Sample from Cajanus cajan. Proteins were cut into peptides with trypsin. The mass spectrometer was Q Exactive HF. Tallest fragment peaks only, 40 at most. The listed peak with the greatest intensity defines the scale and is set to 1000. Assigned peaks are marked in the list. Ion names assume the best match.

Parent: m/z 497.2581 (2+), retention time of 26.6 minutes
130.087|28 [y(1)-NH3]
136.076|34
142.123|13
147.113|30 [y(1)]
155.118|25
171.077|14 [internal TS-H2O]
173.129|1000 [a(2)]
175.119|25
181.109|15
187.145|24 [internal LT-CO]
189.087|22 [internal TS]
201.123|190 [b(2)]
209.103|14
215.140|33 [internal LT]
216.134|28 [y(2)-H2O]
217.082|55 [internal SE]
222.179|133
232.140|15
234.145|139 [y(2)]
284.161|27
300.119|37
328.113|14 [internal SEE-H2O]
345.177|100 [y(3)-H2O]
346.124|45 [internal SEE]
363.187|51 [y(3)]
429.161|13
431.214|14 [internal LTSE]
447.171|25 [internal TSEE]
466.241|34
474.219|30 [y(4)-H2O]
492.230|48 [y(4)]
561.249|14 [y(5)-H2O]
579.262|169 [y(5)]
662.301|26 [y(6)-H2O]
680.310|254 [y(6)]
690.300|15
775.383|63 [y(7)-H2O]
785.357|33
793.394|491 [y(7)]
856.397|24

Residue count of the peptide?
The peptide is 9 residues long.

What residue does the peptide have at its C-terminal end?
Lysine, i.e. K.

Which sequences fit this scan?
TVLTSEESK 0.99

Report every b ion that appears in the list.
b2.